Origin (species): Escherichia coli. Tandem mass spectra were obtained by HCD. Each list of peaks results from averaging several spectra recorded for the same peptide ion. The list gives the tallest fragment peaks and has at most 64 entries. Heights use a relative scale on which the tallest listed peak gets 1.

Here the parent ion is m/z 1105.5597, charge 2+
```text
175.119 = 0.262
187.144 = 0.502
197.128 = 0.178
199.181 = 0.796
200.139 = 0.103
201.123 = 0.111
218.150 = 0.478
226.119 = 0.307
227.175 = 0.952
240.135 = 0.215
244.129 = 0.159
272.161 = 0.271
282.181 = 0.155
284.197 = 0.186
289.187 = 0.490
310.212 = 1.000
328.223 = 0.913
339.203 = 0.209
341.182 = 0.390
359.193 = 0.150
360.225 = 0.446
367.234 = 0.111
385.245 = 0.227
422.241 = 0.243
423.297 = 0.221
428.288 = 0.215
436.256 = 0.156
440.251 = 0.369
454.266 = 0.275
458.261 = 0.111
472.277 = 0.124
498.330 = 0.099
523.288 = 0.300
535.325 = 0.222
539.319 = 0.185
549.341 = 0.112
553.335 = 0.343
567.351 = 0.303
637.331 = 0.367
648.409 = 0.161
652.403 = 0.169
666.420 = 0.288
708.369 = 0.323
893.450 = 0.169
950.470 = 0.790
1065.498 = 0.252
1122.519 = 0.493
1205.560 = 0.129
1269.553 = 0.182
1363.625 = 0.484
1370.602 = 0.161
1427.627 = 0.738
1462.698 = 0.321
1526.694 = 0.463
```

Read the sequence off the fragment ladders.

Precursor: m/z 1105.5597; charge: 2+; neutral mass: 2209.105 Da.

Start at 19.018 (water plus a proton) and follow the y series from the C-terminus:
y2 218.150: +199.132 = a gap that could be A + K
y3 289.187: +71.037 = A
y4 360.225: +71.038 = A
y5 523.288: +163.063 = Y
y6 637.331: +114.043 = N
y7 708.369: +71.038 = A
y9 893.450: +185.081 = a gap that could be A + N, or G + Q
y10 950.470: +57.020 = G
y11 1065.498: +115.028 = a mass that would fit D
y12 1122.519: +57.021 = G
y13 1269.553: +147.034 = M(+15.99)
y14 1370.602: +101.049 = T
y15 1427.627: +57.025 = G
y16 1526.694: +99.067 = V
Difference between MH+ and the last y ion: 683.42 = a gap (residues unknown)

b series, read from the N-terminus, beginning at a proton (1.007):
b2 227.175: +226.168 = a mass that would fit L/I + L/I
b3 328.223: +101.048 = T
b5 498.330: +170.107 = a gap that could be A + V, or G + L/I

The complement of y 1526.694 lies 186.10 from b 498.330: a gap that could be W, or S + V

Together the steps give {226.168}T{170.107}{186.10}VGTM[Oxidation]G{115.028}G{185.081}ANYAA{199.132}, with each open stretch written as its mass.

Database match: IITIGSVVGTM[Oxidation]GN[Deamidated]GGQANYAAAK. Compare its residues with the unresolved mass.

II weighs 226.168, for the gap of 226.168.
IG weighs 170.106, for the gap of 170.107.
SV weighs 186.100, for the gap of 186.10.
N[Deamidated] weighs 115.027, for the gap of 115.028.
GQ weighs 185.080, for the gap of 185.081.
AK weighs 199.132, for the gap of 199.132.
The whole peptide comes to 2209.105 Da, against 2209.105 measured.

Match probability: 99%
Peak annotations:
199.18	a2+
200.14	y2-H2O+
201.12	y2-NH3+
218.15	y2+
226.12	internal GSV-H2O
227.18	b2+
244.13	internal GSV
272.16	y3-NH3+
289.19	y3+
310.21	b3-H2O+
328.22	b3+
359.19	internal TIGS
360.23	y4+
385.25	internal ITIG
423.30	b4-H2O+
498.33	b5+
523.29	y5+
567.35	b6-H2O+
637.33	y6+
666.42	b7-H2O+
708.37	y7+
893.45	y9+
950.47	y10+
1065.50	y11+
1122.52	y12+
1205.56	y13-CH4SO+
1269.55	y13+
1363.63	y15-CH4SO+
1370.60	y14+
1427.63	y15+
1462.70	y16-CH4SO+
1526.69	y16+